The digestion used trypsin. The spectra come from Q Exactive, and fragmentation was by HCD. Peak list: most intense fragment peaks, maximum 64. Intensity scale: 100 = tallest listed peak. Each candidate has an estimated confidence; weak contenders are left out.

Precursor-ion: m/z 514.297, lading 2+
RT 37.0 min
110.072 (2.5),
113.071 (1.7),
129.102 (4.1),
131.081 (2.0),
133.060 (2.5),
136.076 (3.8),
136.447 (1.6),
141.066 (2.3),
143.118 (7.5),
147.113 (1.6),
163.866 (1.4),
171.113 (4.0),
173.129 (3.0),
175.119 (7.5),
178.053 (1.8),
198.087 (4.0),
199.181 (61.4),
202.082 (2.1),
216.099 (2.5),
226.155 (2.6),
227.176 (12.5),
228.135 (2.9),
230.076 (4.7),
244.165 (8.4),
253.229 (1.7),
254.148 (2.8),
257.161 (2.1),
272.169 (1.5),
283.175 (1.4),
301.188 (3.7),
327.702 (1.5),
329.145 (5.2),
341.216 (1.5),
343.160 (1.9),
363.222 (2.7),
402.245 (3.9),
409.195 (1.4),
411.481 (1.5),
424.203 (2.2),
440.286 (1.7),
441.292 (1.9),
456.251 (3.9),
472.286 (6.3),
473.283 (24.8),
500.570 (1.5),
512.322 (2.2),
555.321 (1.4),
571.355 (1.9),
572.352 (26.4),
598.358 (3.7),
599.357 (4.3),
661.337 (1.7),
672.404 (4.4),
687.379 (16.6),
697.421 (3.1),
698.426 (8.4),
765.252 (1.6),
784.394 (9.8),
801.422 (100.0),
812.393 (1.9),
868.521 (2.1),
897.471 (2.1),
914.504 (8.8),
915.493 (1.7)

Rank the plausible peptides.
- LINDVAQVR | confident

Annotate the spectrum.
801.42 is y7; 199.18 is a2; 572.35 is y5; 473.28 is y4; 687.38 is y6; 227.18 is b2; 784.39 is y7-NH3; 914.50 is y8; 175.12 is y1; 143.12 is int VA-CO; 329.15 is int NDV; 230.08 is int ND; 171.11 is int VA; 402.25 is y3; 456.25 is b4; 228.14 is int IN; 202.08 is int ND-CO; 257.16 is y2-NH3; 897.47 is y8-NH3; 343.16 is int IND; 341.22 is b3
Apparently also in the isolation window: GTGIVSAPVPK/2 at m/z 513.30, with 147.11 is y1; 216.10 is b3; 244.17 is y2; 440.29 is y4; 598.36 is y6; 697.42 is y7